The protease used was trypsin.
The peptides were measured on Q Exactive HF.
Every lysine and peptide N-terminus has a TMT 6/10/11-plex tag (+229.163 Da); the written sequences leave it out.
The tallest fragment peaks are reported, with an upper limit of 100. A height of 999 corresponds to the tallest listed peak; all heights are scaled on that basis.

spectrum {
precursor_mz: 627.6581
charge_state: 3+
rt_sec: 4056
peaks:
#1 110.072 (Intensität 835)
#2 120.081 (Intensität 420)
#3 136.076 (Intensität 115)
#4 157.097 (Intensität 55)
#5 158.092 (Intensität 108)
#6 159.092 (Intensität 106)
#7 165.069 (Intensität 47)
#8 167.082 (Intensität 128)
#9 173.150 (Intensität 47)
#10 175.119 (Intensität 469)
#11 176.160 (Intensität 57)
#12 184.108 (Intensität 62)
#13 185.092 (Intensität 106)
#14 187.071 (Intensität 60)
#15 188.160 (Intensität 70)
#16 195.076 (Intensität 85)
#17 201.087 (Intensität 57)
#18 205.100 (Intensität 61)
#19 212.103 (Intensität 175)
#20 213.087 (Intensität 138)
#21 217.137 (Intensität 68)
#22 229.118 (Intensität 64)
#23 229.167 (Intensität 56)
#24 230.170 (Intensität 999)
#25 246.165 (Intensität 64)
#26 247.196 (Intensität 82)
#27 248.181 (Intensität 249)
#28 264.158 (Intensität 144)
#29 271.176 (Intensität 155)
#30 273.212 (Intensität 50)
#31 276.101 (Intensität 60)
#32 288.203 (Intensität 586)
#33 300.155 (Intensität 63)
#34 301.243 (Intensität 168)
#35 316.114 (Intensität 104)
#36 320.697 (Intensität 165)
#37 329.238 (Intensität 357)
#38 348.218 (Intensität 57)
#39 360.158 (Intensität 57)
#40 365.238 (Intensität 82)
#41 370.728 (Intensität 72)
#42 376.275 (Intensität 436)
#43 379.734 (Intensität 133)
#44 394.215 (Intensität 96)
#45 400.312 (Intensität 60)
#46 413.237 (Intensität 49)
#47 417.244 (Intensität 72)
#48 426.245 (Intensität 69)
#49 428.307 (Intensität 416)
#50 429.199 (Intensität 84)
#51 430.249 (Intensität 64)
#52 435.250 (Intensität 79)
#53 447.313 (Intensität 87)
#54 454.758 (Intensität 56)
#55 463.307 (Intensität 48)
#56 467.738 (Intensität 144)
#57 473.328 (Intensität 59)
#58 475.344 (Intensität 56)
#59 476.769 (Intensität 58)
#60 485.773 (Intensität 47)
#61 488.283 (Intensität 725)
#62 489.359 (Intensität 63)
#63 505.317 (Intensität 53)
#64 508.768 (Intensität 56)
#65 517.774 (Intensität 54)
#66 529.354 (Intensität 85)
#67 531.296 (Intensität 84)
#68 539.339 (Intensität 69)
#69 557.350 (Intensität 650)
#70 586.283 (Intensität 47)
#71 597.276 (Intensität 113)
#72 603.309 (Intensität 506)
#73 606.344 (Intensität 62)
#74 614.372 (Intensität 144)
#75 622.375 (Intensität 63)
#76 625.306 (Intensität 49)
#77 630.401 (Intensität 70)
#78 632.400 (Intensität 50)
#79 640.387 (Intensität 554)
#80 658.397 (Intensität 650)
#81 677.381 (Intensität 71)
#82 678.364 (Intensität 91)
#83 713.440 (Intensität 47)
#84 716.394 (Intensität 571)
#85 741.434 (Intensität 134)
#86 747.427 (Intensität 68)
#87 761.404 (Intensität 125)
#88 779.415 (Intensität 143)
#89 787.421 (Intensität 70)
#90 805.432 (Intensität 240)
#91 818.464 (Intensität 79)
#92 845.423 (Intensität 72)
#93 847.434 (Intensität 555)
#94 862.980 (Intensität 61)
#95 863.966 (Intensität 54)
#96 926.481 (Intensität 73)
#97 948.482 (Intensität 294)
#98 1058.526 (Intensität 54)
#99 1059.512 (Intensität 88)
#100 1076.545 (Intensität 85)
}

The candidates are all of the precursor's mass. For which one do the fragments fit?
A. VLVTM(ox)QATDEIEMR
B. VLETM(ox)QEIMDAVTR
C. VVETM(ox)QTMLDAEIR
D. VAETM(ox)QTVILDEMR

Choose C, VVETM(ox)QTMLDAEIR. Matched fragment ions of the b and y series: 2 for A, 5 for B, 14 for C and 2 for D.

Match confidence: high, 99%
Annotation: y_1-NH3+ 158.09 | y_1+ 175.12 | DA internal 187.07 | AE internal 201.09 | VE internal 229.12 | whole tag 230.17 | y_2-NH3+ 271.18 | M(ox)Q internal 276.10 | y_2+ 288.20 | LDA internal 300.16 | a_1+ 301.24 | DAE internal 316.11 | b_1+ 329.24 | MLD internal 360.16 | a_2+ 400.31 | y_3+ 417.24 | b_2+ 428.31 | LDAE internal 429.20 | y_4+ 488.28 | a_3+ 529.35 | b_3-H2O+ 539.34 | b_3+ 557.35 | y_5-NH3+ 586.28 | y_5+ 603.31 | a_4+ 630.40 | b_4-H2O+ 640.39 | b_4+ 658.40 | y_6+ 716.39 | b_5-CH4SO+ 741.43 | b_5-H2O+ 787.42 | b_5+ 805.43 | y_7+ 847.43 | y_8+ 948.48 | y_9-H2O+ 1058.53 | y_9-NH3+ 1059.51 | y_9+ 1076.55